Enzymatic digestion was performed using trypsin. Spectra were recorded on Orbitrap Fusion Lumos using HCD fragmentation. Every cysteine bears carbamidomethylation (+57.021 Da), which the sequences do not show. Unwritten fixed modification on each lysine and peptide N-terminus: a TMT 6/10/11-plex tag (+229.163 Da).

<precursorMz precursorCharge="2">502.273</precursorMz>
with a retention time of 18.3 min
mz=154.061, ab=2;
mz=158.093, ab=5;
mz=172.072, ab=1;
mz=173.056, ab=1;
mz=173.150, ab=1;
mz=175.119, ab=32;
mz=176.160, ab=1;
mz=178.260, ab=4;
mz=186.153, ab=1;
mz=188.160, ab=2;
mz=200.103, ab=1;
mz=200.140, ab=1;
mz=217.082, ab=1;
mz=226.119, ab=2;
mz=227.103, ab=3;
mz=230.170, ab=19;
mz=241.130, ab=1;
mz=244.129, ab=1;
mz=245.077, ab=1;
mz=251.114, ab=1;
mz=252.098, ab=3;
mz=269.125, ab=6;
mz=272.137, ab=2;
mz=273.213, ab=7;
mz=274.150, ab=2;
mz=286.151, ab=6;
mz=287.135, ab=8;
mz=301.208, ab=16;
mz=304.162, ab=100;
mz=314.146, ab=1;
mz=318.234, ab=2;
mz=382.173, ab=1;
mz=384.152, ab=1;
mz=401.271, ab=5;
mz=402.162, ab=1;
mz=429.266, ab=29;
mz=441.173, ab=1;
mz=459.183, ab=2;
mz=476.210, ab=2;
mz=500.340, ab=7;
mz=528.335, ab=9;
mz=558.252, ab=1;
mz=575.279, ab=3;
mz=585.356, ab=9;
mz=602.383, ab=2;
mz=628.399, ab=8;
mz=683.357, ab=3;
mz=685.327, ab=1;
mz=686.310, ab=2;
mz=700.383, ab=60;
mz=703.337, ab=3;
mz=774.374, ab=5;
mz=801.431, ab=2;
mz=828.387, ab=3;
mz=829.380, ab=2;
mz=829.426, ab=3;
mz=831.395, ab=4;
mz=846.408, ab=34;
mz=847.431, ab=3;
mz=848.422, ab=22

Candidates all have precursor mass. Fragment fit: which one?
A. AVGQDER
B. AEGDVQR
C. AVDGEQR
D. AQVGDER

D
b and y ions that find a matching peak: 7 for A, 4 for B, 4 for C and 11 for D.

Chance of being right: 99%
Peak annotations:
mz,ion
175.119,y_1
304.162,y_2
476.210,y_4
575.279,y_5
703.337,y_6
301.208,b_1
429.266,b_2
528.335,b_3
585.356,b_4
700.383,b_5
829.426,b_6
158.093,y_1-NH3
286.151,y_2-H2O
287.135,y_2-NH3
402.162,y_3-NH3
459.183,y_4-NH3
558.252,y_5-NH3
685.327,y_6-H2O
686.310,y_6-NH3
683.357,b_5-NH3
273.213,a_1
401.271,a_2
500.340,a_3
801.431,a_6
173.056,GD internal
217.082,DE-CO internal
245.077,DE internal
230.170,tag ion